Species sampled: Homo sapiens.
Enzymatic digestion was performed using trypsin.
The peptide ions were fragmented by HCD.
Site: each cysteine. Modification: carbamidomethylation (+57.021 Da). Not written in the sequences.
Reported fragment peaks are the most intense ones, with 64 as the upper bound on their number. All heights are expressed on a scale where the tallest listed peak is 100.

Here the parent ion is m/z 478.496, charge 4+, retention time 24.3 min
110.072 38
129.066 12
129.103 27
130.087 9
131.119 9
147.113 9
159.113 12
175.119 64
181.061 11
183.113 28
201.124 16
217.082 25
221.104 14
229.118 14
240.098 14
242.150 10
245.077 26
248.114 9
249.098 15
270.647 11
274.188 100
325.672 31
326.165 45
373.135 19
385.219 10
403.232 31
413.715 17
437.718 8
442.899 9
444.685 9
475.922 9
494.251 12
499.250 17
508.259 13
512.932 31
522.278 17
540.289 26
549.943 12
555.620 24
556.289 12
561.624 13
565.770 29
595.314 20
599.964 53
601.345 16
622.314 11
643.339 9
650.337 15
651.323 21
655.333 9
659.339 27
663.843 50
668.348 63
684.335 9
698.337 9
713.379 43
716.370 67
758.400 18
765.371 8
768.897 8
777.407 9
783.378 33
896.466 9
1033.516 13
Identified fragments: 175.119: y1 +R, 274.188: y2 +V, 403.232: y3 +E, 540.289: y4 +H, 270.647: y4(2+), 668.348: y5 +Q, 783.378: y6 +D, 896.466: y7 +L, 1033.516: y8 +H, 595.314: y9(2+) +R, 663.843: y10(2+) +H, 442.899: y10(3+), 713.379: y11(2+) +V, 475.922: y11(3+), 777.407: y12(2+) +Q, 561.624: y13(3+) +E, 599.964: y14(3+) +D, 229.118: b2 +ID, 508.259: b8(2+), 622.314: b10(2+) +LD, 385.219: y3-18, 522.278: y4-18, 650.337: y5-18, 651.323: y5-17, 325.672: y5-18(2+), 326.165: y5-17(2+), 765.371: y6-18, 655.333: y10-17(2+), 768.897: y12-17(2+), 499.250: b8-18(2+), 556.289: b9-17(2+), 201.124: a2, 217.082: int. DE-28, 245.077: int. DE, 373.135: int. DEQ, 110.072: H immonium
What it could be: {"IDEQVHRHLDQHEVR": "99%"}
Modifications: none | Observed mass: 1909.955 Da | Order not fixed by the main ion series: none